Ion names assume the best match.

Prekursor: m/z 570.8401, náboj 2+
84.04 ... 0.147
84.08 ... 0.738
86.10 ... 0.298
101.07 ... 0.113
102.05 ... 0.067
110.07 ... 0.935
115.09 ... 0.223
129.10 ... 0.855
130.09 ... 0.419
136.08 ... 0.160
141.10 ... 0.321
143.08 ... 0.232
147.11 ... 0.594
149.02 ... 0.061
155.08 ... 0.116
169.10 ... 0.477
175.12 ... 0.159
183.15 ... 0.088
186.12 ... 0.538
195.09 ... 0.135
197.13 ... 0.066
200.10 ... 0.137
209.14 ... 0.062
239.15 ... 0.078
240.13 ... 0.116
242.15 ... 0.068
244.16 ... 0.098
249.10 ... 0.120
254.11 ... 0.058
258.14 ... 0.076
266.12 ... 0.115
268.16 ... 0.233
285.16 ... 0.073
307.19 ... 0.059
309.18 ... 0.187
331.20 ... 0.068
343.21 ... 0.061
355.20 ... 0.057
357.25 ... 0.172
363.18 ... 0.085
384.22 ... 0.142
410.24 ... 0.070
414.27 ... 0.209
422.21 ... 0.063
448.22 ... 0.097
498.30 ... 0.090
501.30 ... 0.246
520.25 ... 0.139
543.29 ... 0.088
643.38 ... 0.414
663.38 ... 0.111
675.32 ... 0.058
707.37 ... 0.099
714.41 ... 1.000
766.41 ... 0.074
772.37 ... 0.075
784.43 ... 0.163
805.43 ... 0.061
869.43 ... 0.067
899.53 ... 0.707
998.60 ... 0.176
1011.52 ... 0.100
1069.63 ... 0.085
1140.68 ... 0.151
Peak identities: 714.41 [y8] | 129.10 [y1-H2O] | 84.08 [imm. K-NH3] | 899.53 [y9] | 147.11 [y1] | 130.09 [y1-NH3] | 643.38 [y7] | 86.10 [imm. L/I] | 501.30 [y5] | 268.16 [internal GPL] | 143.08 [b2] | 115.09 [a2] | 414.27 [y4] | 998.60 [y10] | 357.25 [y3] | 784.43 [b9] | 1140.68 [prec] | 155.08 [internal GP] | 498.30 [b5] | 1069.63 [y11] | 766.41 [b9-H2O] | 410.24 [b4-NH3] | 242.15 [b3] | 355.20 [b8-H2O++]
Putative peptide: AAVK[+57.0215]AAASGPLK
Chance of being right: 90%
Alternatives: none
Modified residues: carbamidomethylation on K4; Formula: C50H89N15O15; Precursor mass error: -0.5 ppm; Explained intensity: 56%; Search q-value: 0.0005

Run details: Organism of origin: Schistosoma mansoni. Sample conditions: material: male posterior third (back end); time: adult, 45 days after mouse infection; sex: male. The digestion used trypsin.